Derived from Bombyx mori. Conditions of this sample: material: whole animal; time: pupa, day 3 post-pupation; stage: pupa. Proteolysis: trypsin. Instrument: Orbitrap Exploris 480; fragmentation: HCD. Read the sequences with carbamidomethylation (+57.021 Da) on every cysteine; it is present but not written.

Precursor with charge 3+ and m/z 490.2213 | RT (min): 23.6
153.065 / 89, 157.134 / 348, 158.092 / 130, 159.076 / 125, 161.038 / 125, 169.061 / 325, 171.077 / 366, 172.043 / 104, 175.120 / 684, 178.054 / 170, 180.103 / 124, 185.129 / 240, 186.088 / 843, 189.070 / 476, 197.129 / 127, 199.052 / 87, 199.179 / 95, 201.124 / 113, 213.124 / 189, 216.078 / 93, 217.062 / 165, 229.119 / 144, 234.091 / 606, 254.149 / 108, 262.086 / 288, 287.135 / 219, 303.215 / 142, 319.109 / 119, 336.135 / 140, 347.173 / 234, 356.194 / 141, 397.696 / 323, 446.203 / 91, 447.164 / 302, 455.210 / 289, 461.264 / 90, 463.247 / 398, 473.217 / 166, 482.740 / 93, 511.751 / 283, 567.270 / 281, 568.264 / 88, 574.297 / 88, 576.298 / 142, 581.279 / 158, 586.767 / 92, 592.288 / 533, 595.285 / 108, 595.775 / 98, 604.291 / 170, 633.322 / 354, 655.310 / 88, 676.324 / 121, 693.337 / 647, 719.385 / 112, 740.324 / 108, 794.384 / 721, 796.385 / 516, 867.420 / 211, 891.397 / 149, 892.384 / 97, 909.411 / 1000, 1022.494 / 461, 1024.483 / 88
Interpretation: CTGQIDTTECKR
Confidence: 0.99
Elemental formula: C56H97N19O23S2
Matched intensity: 61%
Backbone bonds with an ion: 10 of 11
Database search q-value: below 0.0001
Neutral mass: 1467.642 Da
Stretches of unproven order: C1-T2
Peak labels: y(1)-NH3+ = 158.092, int(TG) = 159.076, y(1)+ = 175.120, int(GQ) = 186.088, int(ID-CO) = 201.124, int(ID) = 229.119, a(2)+ = 234.091, b(2)+ = 262.086, int(TGQ) = 287.135, y(2)+ = 303.215, b(3)+ = 319.109, y(5)++ = 347.173, y(6)++ = 397.696, y(7)-H2O++ = 446.203, b(4)+ = 447.164, y(7)++ = 455.210, y(3)+ = 463.247, y(8)++ = 511.751, y(9)-NH3++ = 567.270, y(4)+ = 592.288, y(10)-H2O++ = 595.285, y(10)-NH3++ = 595.775, y(10)++ = 604.291, y(5)+ = 693.337, y(6)+ = 794.384, y(7)-H2O+ = 891.397, y(7)-NH3+ = 892.384, y(7)+ = 909.411, y(8)+ = 1022.494